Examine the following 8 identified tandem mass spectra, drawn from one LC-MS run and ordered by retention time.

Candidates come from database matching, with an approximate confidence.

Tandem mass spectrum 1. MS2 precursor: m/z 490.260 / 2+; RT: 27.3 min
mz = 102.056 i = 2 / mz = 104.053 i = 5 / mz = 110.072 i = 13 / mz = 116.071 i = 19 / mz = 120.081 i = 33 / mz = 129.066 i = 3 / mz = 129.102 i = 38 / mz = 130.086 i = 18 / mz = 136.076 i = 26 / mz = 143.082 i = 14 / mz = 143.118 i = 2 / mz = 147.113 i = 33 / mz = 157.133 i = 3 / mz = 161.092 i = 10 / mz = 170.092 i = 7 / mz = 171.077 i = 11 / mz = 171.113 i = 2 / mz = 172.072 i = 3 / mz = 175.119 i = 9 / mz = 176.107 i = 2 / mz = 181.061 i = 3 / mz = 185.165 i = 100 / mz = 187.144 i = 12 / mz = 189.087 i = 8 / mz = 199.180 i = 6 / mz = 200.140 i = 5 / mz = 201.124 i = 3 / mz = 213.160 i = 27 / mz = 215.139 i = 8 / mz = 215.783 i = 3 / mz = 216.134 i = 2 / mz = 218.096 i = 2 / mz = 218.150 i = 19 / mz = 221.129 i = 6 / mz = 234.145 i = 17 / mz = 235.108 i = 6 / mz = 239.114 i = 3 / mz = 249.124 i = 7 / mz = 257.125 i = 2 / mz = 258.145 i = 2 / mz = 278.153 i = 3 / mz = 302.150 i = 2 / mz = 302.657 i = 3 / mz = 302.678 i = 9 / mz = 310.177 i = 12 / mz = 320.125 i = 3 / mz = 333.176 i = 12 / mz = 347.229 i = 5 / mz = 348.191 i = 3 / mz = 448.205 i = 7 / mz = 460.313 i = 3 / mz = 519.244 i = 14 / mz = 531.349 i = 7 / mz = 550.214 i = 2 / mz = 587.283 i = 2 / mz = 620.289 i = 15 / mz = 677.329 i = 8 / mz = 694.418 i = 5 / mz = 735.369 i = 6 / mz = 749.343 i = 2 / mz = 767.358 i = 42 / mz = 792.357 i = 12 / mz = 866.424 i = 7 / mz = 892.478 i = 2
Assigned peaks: 120.081: immonium F; 129.102: y1-H2O+; 130.086: y1-NH3+; 147.113: y1+; 185.165: a2+; 200.140: y2-H2O+; 201.124: y2-NH3+; 213.160: b2+; 218.150: y2+; 221.129: FT-CO internal; 249.124: FT internal; 333.176: y3+; 348.191: VFT internal; 448.205: y4+; 519.244: y5+; 620.289: y6+; 749.343: y7-H2O+; 767.358: y7+; 866.424: y8+
Candidate peptides:
1. IVFTADDAK: almost certain
Modified residues: none; Molecular formula: C44H70N10O15; Monoisotopic mass: 978.5022 Da; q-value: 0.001

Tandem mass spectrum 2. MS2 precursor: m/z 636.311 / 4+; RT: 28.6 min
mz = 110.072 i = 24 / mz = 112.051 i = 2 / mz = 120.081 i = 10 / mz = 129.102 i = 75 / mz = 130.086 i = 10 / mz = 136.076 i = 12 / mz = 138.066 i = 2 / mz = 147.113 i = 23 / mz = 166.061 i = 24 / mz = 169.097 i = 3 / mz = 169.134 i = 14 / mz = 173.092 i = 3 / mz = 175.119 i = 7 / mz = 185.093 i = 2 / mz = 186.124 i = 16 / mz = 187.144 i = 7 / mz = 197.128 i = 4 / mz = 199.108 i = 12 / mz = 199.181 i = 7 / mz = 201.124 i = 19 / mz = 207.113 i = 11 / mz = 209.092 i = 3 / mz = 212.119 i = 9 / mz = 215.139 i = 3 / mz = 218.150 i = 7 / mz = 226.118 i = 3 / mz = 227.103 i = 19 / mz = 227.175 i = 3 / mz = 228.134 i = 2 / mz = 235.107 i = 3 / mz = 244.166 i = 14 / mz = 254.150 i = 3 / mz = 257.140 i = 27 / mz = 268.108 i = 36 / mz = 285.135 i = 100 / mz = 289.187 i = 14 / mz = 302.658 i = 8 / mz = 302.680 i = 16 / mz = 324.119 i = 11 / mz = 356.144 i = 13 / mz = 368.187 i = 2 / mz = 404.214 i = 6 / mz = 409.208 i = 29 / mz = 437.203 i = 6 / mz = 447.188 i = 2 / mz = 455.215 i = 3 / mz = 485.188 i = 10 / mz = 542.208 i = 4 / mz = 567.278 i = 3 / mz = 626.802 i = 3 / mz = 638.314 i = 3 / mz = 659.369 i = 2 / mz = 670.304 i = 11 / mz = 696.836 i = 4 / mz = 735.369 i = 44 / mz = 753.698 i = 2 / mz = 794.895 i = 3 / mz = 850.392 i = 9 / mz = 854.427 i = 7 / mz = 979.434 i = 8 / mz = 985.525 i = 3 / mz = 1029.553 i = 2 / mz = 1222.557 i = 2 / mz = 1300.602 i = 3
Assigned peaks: 110.072: immonium H; 120.081: immonium F; 129.102: y1-H2O+; 130.086: y1-NH3+; 136.076: immonium Y; 147.113: y1+; 169.097: PA internal; 169.134: PV-CO internal; 186.124: GK internal; 197.128: PV internal; 199.108: PE-CO internal; 201.124: y2-NH3+; 207.113: AY-CO internal; 209.092: PE-H2O internal; 218.150: y2+; 227.103: PE internal; 235.107: AY internal; 254.150: PVG internal; 257.140: a2+; 285.135: b2+; 289.187: y3+; 356.144: PEE internal; 368.187: y7++; 404.214: y4+; 447.188: DPAY internal; 485.188: PEEE internal; 542.208: PEEEG internal; 567.278: y5+; 638.314: y6+; 670.304: PEEEGK internal; 696.836: y13++; 735.369: y7+; 794.895: y15++; 850.392: y8+; 979.434: y9+; 1222.557: y11+
Candidate peptides:
1. FHPEEEGKPVGIDKEDPAYDAAK: almost certain
Modified residues: none; Molecular formula: C113H168N28O39; Monoisotopic mass: 2541.2023 Da; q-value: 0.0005

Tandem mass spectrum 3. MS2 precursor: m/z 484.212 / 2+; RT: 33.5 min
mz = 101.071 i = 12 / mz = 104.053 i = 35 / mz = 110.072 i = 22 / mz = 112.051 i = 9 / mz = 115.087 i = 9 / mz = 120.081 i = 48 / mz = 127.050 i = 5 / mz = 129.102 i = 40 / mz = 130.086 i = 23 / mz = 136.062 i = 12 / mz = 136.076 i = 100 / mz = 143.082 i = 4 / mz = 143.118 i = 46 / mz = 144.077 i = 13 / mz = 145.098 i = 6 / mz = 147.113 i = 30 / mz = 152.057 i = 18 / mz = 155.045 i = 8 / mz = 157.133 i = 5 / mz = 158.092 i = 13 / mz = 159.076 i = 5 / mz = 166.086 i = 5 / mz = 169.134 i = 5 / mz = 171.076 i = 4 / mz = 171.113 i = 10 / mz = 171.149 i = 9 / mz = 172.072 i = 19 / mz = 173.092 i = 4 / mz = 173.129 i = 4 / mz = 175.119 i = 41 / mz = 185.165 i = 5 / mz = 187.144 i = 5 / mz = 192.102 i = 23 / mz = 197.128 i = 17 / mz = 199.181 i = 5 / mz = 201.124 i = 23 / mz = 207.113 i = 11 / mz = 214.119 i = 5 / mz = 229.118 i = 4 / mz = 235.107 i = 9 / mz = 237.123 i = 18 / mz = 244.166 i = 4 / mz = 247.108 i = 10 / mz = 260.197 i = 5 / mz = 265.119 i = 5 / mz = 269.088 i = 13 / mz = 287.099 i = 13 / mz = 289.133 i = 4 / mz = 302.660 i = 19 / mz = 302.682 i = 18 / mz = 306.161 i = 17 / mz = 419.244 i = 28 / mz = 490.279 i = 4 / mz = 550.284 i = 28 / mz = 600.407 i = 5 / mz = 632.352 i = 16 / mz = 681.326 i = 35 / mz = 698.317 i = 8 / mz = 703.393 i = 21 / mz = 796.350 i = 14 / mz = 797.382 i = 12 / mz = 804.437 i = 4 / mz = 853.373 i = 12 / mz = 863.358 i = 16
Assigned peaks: 104.053: immonium M; 144.077: a2+; 155.045: b2-NH3+; 158.092: y1-NH3+; 172.072: b2+; 175.119: y1+; 269.088: b3-H2O+; 287.099: b3+; 289.133: y2-NH3+; 306.161: y2+; 419.244: y3+; 550.284: y4+; 681.326: y5+; 796.350: y6+; 853.373: y7+
Candidate peptides:
1. NGDMMIMR: almost certain
Modified residues: none; Molecular formula: C37H66N12O12S3; Monoisotopic mass: 966.4085 Da; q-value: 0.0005

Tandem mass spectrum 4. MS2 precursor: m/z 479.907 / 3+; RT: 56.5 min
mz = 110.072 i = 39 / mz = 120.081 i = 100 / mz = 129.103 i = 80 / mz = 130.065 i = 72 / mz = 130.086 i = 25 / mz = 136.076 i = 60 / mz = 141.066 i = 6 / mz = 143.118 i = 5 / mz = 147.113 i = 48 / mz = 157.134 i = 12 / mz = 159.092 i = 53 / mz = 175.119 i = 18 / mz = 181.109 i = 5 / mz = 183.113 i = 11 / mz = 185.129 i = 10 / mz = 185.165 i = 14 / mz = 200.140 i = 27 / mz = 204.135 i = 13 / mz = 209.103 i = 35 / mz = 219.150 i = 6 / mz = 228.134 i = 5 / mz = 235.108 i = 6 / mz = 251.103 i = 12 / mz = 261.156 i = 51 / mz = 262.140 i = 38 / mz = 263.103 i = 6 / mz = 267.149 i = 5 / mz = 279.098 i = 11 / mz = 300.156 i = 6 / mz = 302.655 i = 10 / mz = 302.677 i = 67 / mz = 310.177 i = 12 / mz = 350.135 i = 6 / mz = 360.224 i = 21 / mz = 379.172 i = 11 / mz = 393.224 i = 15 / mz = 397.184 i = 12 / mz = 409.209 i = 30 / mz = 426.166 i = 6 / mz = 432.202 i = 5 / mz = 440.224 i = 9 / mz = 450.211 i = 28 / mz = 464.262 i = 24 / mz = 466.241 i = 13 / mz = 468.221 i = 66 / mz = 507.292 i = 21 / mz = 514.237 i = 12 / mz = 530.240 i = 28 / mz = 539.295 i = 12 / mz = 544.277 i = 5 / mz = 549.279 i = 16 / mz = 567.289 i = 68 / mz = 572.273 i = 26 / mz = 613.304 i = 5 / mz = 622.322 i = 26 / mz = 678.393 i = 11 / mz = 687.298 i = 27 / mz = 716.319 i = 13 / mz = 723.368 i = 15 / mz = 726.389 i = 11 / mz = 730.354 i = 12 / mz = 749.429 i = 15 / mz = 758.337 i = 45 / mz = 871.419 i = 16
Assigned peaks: 110.072: immonium H; 120.081: immonium F; 129.103: y1-H2O+; 130.086: y1-NH3+; 136.076: immonium Y; 147.113: y1+; 157.134: IA-CO internal; 181.109: a2+; 185.129: IA internal; 209.103: b2+; 235.108: FD-CO internal; 251.103: DY-CO internal; 262.140: y2+; 263.103: FD internal; 279.098: DY internal; 300.156: IAD internal; 350.135: ADY internal; 379.172: b4-H2O+; 397.184: b4+; 409.209: y3+; 426.166: DYF internal; 440.224: a5+; 450.211: b5-H2O+; 468.221: b5+; 539.295: a6+; 549.279: b6-H2O+; 567.289: b6+; 572.273: y4+; 687.298: y5+; 758.337: y6+; 871.419: y7+
Candidate peptides:
1. HASTAVIADYFDK: almost certain
Modified residues: none; Molecular formula: C65H96N16O21; Monoisotopic mass: 1436.6936 Da; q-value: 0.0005

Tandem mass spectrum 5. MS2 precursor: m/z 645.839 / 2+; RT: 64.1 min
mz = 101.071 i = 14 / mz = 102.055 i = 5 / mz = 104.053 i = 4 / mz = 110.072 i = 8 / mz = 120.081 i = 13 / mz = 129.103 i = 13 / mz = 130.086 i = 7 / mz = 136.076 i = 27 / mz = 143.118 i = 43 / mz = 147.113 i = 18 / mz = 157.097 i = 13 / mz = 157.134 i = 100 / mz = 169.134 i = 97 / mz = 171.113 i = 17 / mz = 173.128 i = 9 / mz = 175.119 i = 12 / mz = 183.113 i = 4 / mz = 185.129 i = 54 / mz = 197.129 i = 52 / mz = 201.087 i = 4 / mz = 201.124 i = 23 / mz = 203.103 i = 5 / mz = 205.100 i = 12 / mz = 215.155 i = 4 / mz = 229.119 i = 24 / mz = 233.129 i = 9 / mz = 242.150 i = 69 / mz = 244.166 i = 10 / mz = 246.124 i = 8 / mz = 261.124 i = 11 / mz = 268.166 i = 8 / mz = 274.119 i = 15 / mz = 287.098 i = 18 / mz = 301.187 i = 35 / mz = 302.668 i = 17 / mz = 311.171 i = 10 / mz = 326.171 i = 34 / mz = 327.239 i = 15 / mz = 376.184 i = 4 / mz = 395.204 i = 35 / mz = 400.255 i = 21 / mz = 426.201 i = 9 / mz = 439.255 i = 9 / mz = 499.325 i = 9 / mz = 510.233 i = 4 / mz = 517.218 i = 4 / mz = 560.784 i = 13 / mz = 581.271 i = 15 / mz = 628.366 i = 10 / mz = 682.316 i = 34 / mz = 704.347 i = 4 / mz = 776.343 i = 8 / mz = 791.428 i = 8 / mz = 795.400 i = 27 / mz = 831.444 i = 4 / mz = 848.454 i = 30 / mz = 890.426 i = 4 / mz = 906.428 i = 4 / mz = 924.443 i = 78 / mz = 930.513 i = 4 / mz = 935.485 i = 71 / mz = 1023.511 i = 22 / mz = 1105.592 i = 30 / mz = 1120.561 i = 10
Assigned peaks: 102.055: immonium E; 136.076: immonium Y; 143.118: a2+; 171.113: b2+; 175.119: y1+; 268.166: b3+; 326.171: PVE internal; 395.204: y3+; 439.255: LPVE internal; 510.233: y4+; 560.784: y10++; 581.271: y5+; 682.316: y6+; 795.400: y7+; 906.428: y8-H2O+; 924.443: y8+; 935.485: b10-H2O+; 1023.511: y9+; 1120.561: y10+
Candidate peptides:
1. GLPVELTADGYR: almost certain
Modified residues: none; Molecular formula: C57H91N15O19; Monoisotopic mass: 1289.6616 Da; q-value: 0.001

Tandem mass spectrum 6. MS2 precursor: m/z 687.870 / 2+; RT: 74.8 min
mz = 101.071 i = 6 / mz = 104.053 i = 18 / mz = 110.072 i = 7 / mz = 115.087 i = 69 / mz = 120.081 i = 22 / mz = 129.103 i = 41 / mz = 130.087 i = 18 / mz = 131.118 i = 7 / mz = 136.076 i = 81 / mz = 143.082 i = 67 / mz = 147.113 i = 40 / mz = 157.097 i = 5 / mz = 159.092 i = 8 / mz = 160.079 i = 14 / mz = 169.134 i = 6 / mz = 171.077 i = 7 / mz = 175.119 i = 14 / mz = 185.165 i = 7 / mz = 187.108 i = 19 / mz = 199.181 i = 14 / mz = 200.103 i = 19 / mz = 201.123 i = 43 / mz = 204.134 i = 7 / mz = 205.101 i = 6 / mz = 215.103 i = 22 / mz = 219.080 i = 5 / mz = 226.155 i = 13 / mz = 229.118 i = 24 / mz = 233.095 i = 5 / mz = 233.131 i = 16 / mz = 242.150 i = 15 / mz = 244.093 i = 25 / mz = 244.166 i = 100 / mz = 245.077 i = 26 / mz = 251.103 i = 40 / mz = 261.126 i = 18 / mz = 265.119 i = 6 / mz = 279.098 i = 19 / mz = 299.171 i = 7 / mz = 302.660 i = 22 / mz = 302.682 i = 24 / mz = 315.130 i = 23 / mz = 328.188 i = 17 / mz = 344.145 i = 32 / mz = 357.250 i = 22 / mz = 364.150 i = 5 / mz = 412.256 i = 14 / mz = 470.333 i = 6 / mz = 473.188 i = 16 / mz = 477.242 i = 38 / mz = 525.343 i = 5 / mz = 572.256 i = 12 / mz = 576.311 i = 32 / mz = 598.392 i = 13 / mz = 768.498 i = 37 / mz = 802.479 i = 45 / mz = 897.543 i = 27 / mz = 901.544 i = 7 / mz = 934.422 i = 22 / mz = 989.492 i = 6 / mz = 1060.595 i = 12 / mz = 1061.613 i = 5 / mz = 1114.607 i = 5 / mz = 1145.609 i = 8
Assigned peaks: 101.071: immonium Q; 115.087: a2+; 129.103: y1-H2O+; 130.087: y1-NH3+; 136.076: immonium Y; 143.082: b2+; 147.113: y1+; 200.103: b3+; 226.155: y2-H2O+; 244.093: AGD internal; 244.166: y2+; 299.171: GLQ internal; 315.130: b4+; 357.250: y3+; 412.256: GLQL internal; 470.333: y4+; 598.392: y5+; 768.498: y7+; 897.543: y8+
Candidate peptides:
1. AAGDYEGLQLLPK: almost certain
Modified residues: none; Molecular formula: C62H99N15O20; Monoisotopic mass: 1373.7191 Da; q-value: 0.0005
Likely interfering peptide: DLDEVILVGGSTR (2+, m/z 687.37): 175.119: y1+; 229.118: b2+; 344.145: b3+; 473.188: b4+; 477.242: y5+; 572.256: b5+; 576.311: y6+; 802.479: y8+; 901.544: y9+

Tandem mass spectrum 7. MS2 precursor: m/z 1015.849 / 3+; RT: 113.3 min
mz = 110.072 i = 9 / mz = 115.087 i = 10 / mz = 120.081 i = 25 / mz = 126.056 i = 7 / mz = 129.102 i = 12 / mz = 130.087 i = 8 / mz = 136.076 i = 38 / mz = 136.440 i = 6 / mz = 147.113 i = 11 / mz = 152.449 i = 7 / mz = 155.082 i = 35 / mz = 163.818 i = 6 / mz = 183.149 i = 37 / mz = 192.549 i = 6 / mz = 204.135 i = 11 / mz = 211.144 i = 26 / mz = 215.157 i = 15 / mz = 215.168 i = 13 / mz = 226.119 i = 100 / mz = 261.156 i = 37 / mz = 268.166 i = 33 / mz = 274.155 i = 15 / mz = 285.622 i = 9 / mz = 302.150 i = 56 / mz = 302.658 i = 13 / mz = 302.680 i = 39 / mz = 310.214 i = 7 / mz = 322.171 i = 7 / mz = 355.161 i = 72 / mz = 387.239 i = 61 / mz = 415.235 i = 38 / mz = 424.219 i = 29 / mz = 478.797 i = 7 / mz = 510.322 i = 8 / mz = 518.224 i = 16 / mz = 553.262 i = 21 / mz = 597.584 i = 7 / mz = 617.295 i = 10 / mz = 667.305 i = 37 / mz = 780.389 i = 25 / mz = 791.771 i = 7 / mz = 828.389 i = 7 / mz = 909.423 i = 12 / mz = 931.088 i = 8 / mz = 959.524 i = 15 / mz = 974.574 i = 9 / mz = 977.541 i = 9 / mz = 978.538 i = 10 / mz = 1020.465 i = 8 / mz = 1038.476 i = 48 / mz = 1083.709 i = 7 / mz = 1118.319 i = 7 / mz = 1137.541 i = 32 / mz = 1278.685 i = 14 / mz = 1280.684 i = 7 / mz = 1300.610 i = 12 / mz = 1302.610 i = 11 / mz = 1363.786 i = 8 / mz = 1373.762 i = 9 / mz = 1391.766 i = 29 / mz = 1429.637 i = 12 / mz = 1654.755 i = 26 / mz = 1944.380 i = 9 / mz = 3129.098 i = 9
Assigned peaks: 110.072: immonium H; 120.081: immonium F; 129.102: y1-H2O+; 130.087: y1-NH3+; 136.076: immonium Y; 147.113: y1+; 155.082: PG internal; 183.149: a2+; 204.135: y2+; 211.144: b2+; 226.119: PQ internal; 261.156: y3+; 268.166: b3+; 302.150: PGF internal; 310.214: PIV internal; 355.161: PQE internal; 387.239: a4+; 415.235: b4+; 424.219: y4+; 518.224: PQEY internal; 553.262: y5+; 617.295: PQEYV internal; 667.305: y6+; 780.389: y7+; 909.423: y8+; 974.574: b9+; 1020.465: y9-H2O+; 1038.476: y9+; 1137.541: y10+; 1300.610: y11+; 1373.762: b14-H2O+; 1391.766: b14+; 1429.637: y12+; 1654.755: y14+
Candidate peptides:
1. LPGFPIVLHGSSSVPQEYVEEINEYGGK: almost certain
Modified residues: none; Molecular formula: C139H209N33O44; Monoisotopic mass: 3044.5131 Da; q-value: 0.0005

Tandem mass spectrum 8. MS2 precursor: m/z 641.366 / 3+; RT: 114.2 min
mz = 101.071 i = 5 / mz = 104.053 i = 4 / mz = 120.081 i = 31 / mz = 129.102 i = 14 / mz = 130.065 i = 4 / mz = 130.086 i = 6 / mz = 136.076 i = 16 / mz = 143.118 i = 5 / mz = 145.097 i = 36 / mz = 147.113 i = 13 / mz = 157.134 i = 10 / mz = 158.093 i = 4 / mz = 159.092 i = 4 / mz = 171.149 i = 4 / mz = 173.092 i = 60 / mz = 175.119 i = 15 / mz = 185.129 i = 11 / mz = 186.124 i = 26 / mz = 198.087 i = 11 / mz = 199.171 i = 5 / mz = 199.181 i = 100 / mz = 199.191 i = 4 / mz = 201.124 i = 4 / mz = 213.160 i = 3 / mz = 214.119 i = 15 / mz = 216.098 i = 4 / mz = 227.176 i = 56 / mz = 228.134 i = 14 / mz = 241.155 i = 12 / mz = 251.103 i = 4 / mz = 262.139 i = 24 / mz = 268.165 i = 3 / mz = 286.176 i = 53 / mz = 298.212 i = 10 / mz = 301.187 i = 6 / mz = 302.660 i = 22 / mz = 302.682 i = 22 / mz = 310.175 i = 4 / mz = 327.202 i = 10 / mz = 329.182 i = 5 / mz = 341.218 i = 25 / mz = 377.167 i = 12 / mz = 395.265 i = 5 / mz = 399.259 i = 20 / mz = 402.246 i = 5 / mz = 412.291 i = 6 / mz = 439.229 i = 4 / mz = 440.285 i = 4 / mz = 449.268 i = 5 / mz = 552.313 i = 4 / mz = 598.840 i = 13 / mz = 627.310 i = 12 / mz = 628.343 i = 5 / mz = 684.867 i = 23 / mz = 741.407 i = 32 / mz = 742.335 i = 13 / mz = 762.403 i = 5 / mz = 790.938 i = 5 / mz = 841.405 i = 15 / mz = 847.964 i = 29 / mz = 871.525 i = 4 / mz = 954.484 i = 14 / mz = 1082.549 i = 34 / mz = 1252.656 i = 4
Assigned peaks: 129.102: y1-H2O+; 130.086: y1-NH3+; 145.097: a2+; 147.113: y1+; 173.092: b2+; 198.087: GTG-H2O internal; 216.098: GTG internal; 228.134: GLG internal; 262.139: y2+; 268.165: b3-H2O+; 286.176: b3+; 298.212: AII internal; 329.182: LGTG internal; 341.218: GALV internal; 377.167: y3+; 399.259: b4+; 627.310: y5+; 742.335: y6+; 762.403: y15++; 841.405: y7+; 954.484: y8+; 1082.549: y10+; 1252.656: y12+
Candidate peptides:
1. TAIILGTGLGALVDHIDDK: highly likely
Modified residues: none; Molecular formula: C85H144N22O28; Monoisotopic mass: 1921.0520 Da; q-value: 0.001

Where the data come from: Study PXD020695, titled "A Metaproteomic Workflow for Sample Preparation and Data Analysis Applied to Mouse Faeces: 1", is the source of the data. Recorded for this sample: organism: mouse gut metagenome; material: faeces. enzyme=trypsin. Instrument: Q Exactive HF (fragmentation by HCD).